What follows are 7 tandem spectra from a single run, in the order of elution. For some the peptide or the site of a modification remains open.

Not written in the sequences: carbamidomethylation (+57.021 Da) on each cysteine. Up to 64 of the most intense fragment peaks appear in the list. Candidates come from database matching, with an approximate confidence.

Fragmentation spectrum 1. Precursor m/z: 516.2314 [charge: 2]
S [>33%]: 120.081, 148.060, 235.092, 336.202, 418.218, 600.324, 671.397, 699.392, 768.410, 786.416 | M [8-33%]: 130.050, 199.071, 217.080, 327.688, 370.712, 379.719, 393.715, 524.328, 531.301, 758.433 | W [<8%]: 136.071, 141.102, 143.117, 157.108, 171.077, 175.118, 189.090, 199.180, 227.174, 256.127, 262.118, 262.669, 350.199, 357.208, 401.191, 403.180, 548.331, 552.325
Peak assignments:
ion	m/z
y1	148.06
y2	235.09
b2	262.12
b3	418.22
b4	531.30
y1-18	130.05
y2-18	217.08
y4-98	403.18
b3-17	401.19
b5-98	600.32
b6-98	699.39
b6-98(2+)	350.20
b7-98	786.42
b7-98(2+)	393.72
Imm-F	120.08
Best match: FNRIS(ph)VSE [confident, 99%]
Mass error: -0.2 ppm
Protein's organism: Homo sapiens

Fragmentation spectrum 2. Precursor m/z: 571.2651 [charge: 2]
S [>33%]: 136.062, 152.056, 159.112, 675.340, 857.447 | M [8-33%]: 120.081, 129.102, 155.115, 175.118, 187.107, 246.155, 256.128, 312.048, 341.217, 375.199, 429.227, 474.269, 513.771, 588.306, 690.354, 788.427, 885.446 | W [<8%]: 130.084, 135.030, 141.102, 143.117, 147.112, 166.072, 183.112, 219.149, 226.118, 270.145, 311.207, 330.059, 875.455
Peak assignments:
ion	m/z
y1	175.12
y2	246.16
y3	375.20
y4	474.27
y5	588.31
y6	675.34
y7	788.43
b2	187.11
y8-98	857.45
y8-98(2+)	429.23
b3-98	256.13
a2	159.11
Best match: SVS(ph)LSNVEAR [confident, 99%]
Mass error: -1.7 ppm
Protein's organism: Homo sapiens

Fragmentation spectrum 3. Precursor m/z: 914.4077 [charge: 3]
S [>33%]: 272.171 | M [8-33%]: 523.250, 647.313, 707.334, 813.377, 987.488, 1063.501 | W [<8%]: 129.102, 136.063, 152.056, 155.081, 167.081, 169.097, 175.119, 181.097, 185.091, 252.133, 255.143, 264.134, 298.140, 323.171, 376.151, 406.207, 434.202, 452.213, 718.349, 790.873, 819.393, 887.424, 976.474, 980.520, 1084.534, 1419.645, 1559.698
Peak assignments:
ion	m/z
y1	175.12
y2	272.17
y5	647.31
y6	718.35
y7	819.39
y9	987.49
y10	1084.53
b2	155.08
b3	252.13
b4	323.17
b5	452.21
b6	523.25
b8	707.33
b11	976.47
b12	1063.50
b16	1419.65
y2-17	255.14
y16-98(2+)	790.87
b5-18	434.20
b10-18	887.42
b18-98	1559.70
internal PS-18	167.08
internal PA	169.10
internal PS	185.09
internal PAE	298.14
internal PYD	376.15
Best match: PGPAEAPSPTASPSGDAS(ph)PPATAPYDPR [probable, 95%]
Mass error: -0.2 ppm
Protein's organism: Homo sapiens

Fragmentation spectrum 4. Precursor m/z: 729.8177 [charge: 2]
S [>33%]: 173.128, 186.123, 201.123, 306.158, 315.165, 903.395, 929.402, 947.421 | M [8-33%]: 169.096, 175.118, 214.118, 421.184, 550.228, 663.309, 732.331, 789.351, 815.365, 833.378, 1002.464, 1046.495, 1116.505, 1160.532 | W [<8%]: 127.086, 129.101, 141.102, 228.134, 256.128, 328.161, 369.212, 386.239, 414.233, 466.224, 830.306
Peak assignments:
ion	m/z
y1	175.12
y2	306.16
y3	421.18
y4	550.23
y5	663.31
y6	830.31
b2	201.12
b3	315.17
b4	414.23
y6-98	732.33
y7-98	833.38
y8-98	947.42
y9-98	1046.50
y10-98	1160.53
a2	173.13
a4	386.24
internal NV-28	186.12
internal NV	214.12
internal IN	228.13
internal NVN	328.16
Best match: SINVNTS(ph)LEDMR [confident, 98%]
Mass error: -0.9 ppm
Protein's organism: Homo sapiens

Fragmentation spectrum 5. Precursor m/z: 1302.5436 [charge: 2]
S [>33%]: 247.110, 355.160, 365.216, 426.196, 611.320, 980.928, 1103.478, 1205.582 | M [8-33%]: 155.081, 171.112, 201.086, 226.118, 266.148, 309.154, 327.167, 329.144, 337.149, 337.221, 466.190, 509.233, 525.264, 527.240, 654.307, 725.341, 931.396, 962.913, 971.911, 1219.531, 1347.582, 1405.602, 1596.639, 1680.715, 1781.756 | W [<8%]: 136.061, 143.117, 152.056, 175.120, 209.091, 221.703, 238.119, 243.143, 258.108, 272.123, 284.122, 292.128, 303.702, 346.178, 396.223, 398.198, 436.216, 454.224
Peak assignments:
ion	m/z
y2	247.11
y3	346.18
y6	611.32
b2	171.11
b5	454.22
b6	525.26
b7	654.31
b8	725.34
y12-98	1219.53
y14-98	1405.60
y17-98	1680.72
y18-98	1781.76
b5-18	436.22
a2	143.12
internal PGA	226.12
internal GAE	258.11
internal PPA	266.15
internal AEA	272.12
internal EPG	284.12
internal GAEA	329.14
internal AEPG	355.16
internal PPAV	365.22
internal PGAEA	426.20
internal PGAEAT	527.24
Best match: VAEPGAEATSSTGEESGS(ph)EHPPAVPM [possible, 60%] / VAEPGAEATSSTGEES(ph)GSEHPPAVPM [unlikely, 30%]
Too few site-determining ions to place the modification firmly.
Protein's organism: Homo sapiens

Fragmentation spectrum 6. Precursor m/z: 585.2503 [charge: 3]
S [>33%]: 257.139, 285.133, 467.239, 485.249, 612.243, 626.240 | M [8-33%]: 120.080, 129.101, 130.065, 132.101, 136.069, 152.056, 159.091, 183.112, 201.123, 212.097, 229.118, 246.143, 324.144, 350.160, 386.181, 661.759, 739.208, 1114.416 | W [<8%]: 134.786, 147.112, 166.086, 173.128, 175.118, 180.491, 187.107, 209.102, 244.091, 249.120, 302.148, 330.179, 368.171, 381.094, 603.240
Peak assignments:
ion	m/z
y1	132.10
y2	246.14
b2	285.13
b3	386.18
b4	485.25
b9	1114.42
b10(2+)	626.24
b11(2+)	661.76
y2-17	229.12
b3-18	368.17
b4-18	467.24
a2	257.14
internal TV-28	173.13
internal TV-18	183.11
internal TV	201.12
internal HA	209.10
internal FT	249.12
internal Y(ph)H	381.09
Imm-F	120.08
Imm-W	159.09
Best match: HFTVVGDDY(ph)HAWNI [confident, 99%]
Mass error: -0.4 ppm
Protein's organism: Homo sapiens

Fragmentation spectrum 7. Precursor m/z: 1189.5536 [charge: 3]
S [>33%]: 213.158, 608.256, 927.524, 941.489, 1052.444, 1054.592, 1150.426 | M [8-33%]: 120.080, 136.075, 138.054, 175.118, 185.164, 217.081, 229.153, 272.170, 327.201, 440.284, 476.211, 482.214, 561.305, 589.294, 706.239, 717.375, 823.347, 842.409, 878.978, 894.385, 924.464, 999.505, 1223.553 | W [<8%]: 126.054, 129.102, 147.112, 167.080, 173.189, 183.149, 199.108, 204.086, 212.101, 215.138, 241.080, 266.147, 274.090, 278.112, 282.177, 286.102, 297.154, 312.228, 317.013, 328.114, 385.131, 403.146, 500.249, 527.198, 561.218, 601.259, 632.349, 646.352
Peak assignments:
ion	m/z
y1	175.12
y3	482.21
y5	706.24
y10	1150.43
b2	213.16
b3	312.23
b9	941.49
y5-98	608.26
y7-98	823.35
y8-98	894.39
y10-98	1052.44
b9-17	924.46
a2	185.16
internal SE	217.08
internal YN	278.11
internal LVN	327.20
internal SEDA	403.15
internal LVNL	440.28
Imm-F	120.08
Imm-Y	136.08
Best match: VLVNLSEDALVLSSEEGAAAYNGIGTATNGS(ph)FCR via the M+1 peak [likely, 65%] / VLVNLSEDALVLSSEEGAAAYN(deam)GIGTATNGS(ph)FCR [unlikely, 20%]
Deamidation and a 13C precursor both add about 1 Da.
Protein's organism: Homo sapiens

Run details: This sample is of Homo sapiens origin. Conditions of this sample: material: cancer cell line. Digest: trypsin. Tandem mass spectra were obtained on Q Exactive Plus.